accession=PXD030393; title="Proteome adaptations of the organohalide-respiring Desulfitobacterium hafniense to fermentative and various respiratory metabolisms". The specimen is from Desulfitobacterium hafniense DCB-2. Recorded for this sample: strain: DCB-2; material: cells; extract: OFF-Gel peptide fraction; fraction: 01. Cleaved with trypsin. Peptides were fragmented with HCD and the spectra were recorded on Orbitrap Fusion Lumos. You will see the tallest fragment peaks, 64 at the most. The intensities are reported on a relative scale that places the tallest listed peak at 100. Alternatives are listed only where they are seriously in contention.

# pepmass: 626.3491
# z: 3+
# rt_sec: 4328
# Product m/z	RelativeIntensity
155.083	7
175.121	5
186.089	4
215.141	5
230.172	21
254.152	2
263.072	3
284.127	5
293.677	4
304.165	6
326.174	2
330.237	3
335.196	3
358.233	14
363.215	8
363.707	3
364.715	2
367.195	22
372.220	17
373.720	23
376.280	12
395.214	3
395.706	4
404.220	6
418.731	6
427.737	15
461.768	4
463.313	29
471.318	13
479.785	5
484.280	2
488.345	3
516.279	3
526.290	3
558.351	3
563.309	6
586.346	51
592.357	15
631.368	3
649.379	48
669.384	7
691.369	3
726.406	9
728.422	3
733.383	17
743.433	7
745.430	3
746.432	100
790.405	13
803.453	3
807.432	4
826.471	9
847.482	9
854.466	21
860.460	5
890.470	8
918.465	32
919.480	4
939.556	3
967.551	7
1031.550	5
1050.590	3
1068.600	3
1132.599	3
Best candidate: [TMT6plex]-AFDQIDK[TMT6plex]APEER (65%)
Neutral mass: 1876.025 Da
Ion assignments: 175.121 y1, 230.172 cleaved tag, 304.165 y2, 479.785 y6++, 563.309 b3, 691.369 b4, 919.480 b6